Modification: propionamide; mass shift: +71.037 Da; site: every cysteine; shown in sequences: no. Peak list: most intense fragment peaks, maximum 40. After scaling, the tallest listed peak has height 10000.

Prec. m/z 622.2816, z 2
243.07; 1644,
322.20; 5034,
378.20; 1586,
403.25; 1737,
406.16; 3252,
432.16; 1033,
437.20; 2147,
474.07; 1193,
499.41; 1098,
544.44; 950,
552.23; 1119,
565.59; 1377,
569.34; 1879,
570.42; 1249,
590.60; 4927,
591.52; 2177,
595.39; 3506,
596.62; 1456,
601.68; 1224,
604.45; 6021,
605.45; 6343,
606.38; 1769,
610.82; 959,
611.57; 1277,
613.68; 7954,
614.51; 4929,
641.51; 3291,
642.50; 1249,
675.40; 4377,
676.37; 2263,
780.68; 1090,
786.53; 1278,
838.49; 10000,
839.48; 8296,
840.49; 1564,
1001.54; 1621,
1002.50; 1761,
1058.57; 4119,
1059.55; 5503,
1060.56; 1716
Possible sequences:
  NAGYYAGDIDGK - 0.99
Molecular formula: C54H78N14O20 | Calculated mass: 1242.5517 Da | Precursor error: -2.4 ppm | Matched intensity: 41% | Bond coverage: 6 of 11 | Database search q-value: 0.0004 | Observed mass: 1242.549 Da | Residues the ladder does not order: G7-K12
Explained peaks: 604.45 is y6 | 675.40 is y7 | 838.49 is y8 | 1001.54 is y9 | 1058.57 is y10 | 565.59 is y11^2 | 243.07 is b3 | 406.16 is b4 | 569.34 is b5 | 552.23 is b5-NH3 | 378.20 is a4 | 613.68 is parent-H2O^2 | 676.37 is y7 M+1

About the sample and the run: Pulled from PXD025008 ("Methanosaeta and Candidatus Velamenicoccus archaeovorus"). Recorded for this sample: run type: fraction series; organism: Methanosaeta and Candidatus Velamenicoccus archaeovorus (enrichment culture); material: cells; medium: methanogenic medium with limonene as carbon source; fraction: gel slice 10. The digestion used trypsin. Mass spectrometer LTQ Orbitrap Velos, fragmentation CID. Fragment masses are of low resolution, good to about 0.5 m/z.